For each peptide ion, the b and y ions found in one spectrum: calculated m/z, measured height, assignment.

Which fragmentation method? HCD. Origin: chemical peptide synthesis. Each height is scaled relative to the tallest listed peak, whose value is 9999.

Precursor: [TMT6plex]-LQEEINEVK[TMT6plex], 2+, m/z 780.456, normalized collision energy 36
-----
1217.657[2600] y8;
1184.636[2900] b8;
1089.599[2400] y7;
1085.568[6298] b7;
960.556[2400] y6;
956.525[3401] b6;
842.482[4599] b5;
831.514[3601] y5;
729.398[9901] b4;
718.430[5800] y4;
604.387[2500] y3;
600.355[4899] b3;
475.344[6201] y2;
471.313[5097] b2;
376.276[9999] y1;
343.254[7402] b1
-----

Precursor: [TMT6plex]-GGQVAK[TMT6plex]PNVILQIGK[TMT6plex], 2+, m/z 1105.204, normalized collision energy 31
-----
1777.110[600] b13;
1568.030[700] y10;
1535.967[900] b11;
1422.883[1300] b10;
1309.799[800] b9;
1210.772[9999] y9;
999.635[9701] b6;
962.111[600] y14²⁺;
917.569[600] b14²⁺;
900.608[1500] y6;
889.059[1800] b13²⁺;
869.571[800] y12²⁺;
832.517[2900] b12²⁺;
820.037[900] y11²⁺;
787.524[1999] y5;
784.519[1300] y10²⁺;
768.487[900] b11²⁺;
711.945[1300] b10²⁺;
674.440[1400] y4;
655.403[600] b9²⁺;
642.377[1700] b5;
571.340[1400] b4;
546.381[2700] y3;
472.272[1200] b3;
433.297[3899] y2;
376.276[2500] y1
-----

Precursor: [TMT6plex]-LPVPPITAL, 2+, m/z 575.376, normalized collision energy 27
-----
1018.650[200] b8;
947.613[1100] b7;
846.565[3300] b6;
636.428[400] b4;
611.376[1999] y6;
539.375[9999] b3;
514.324[100] y5;
343.254[500] b1;
304.187[1300] y3;
203.139[1500] y2;
132.102[400] y1
-----

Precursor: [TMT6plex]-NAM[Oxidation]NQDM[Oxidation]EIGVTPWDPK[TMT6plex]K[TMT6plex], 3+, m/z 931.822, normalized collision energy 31
-----
1963.873[200] b15;
1565.714[200] b12;
1485.883[400] y9;
1464.666[300] b11;
1365.598[200] b10;
1329.793[700] y7;
1308.576[300] b9;
1228.745[2500] y6;
1195.492[600] b8;
1131.693[100] y5;
1066.449[200] b7;
945.613[500] y4;
938.026[200] y12²⁺;
919.414[900] b6;
830.586[3000] y3;
804.387[500] b5;
799.987[300] y10²⁺;
743.445[600] y9²⁺;
714.934[200] y8²⁺;
676.329[200] b4;
665.400[1300] y7²⁺;
614.876[3100] y6²⁺;
562.286[300] b3;
473.310[400] y4²⁺;
415.797[9999] y3²⁺;
415.250[200] b2;
376.276[500] y1;
344.213[300] b1
-----